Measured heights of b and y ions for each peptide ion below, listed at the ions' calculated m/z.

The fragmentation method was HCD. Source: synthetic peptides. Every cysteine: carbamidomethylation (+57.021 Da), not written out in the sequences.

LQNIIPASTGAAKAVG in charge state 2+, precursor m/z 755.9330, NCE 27
175.108 4 y2
242.150 294 b2
246.145 4 y3
356.193 428 b3
374.240 34 y4
445.277 24 y5
465.256 25 y11^2+
469.277 567 b4
516.314 7 y6
521.798 7 y12^2+
573.336 26 y7
582.361 199 b5
635.362 4 y14^2+
668.883 19 b14^2+
674.383 21 y8
679.414 5 b6
699.391 8 y15^2+
718.417 19 b15^2+
750.451 7 b7
761.415 34 y9
832.452 19 y10
837.483 5 b8
929.505 999 y11
938.531 2 b9
1042.589 239 y12
1066.589 3 b11
1137.626 5 b12
1155.673 34 y13
1269.716 125 y14
1336.758 3 b14

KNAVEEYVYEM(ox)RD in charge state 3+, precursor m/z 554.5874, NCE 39
134.045 404 y1
243.145 176 b2
290.146 179 y2
314.182 175 b3
365.147 170 y5^2+
413.251 284 b4
437.181 554 y3
542.293 321 b5
566.224 705 y4
671.336 782 b6
729.287 999 y5
828.356 149 y6
834.399 405 b7
933.468 67 b8

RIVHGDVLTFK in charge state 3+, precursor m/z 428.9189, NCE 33
147.113 206 y1
253.664 155 b4^2+
254.660 3 y4^2+
270.192 66 b2
282.174 53 b5^2+
294.181 150 y2
304.194 10 y5^2+
339.688 999 b6^2+
369.261 451 b3
389.222 525 b7^2+
390.219 23 y7^2+
395.229 102 y3
445.764 70 b8^2+
458.748 26 y8^2+
496.288 18 b9^2+
506.320 61 b4
508.313 62 y4
563.341 17 b5
569.822 3 b10^2+
607.381 43 y5
678.368 215 b6
722.408 21 y6
777.437 126 b7
779.430 79 y7
890.521 37 b8
916.489 5 y8
991.568 12 b9

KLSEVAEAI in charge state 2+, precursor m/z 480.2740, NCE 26
132.102 655 y1
203.139 559 y2
242.186 52 b2
279.168 7 b5^2+
314.687 48 b6^2+
329.218 11 b3
332.182 27 y3
379.208 105 b7^2+
403.219 24 y4
414.727 41 b8^2+
458.261 37 b4
557.329 204 b5
628.366 307 b6
757.409 976 b7
828.446 999 b8

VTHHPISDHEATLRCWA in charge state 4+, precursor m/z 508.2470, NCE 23
201.123 251 b2
238.124 43 b4^2+
342.170 66 b9^3+
385.184 432 b10^3+
408.863 346 b11^3+
442.546 110 b12^3+
475.241 176 b4
480.241 55 b13^3+
503.742 999 y8^2+
512.752 169 b9^2+
519.249 506 y13^3+
610.622 736 y15^3+
612.791 74 b11^2+
644.304 702 y16^3+
673.301 137 y11^2+
778.370 143 y13^2+
806.398 163 y6
877.435 144 y7

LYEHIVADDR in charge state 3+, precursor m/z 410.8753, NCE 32
175.119 406 y1
272.132 15 b4^2+
277.155 14 b2
290.146 774 y2
405.173 109 y3
413.214 449 y7^2+
476.210 417 y4
477.736 66 y8^2+
543.256 177 b4
559.267 145 y9^2+
575.278 999 y5
656.340 20 b5
688.362 666 y6
825.421 151 y7
826.446 61 b7

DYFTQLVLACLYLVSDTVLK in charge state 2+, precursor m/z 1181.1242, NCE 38
147.113 143 y1
260.197 357 y2
279.098 999 b2
359.265 118 y3
426.166 473 b3
460.313 362 y4
527.214 274 b4
575.340 190 y5
655.272 127 b5
662.372 572 y6
761.440 318 y7
768.356 324 b6
867.425 95 b7
874.524 249 y8
1037.588 174 y9
1051.546 18 b9
1150.672 85 y10
1310.702 135 y11
1381.740 149 y12
1494.824 101 y13
1593.892 45 y14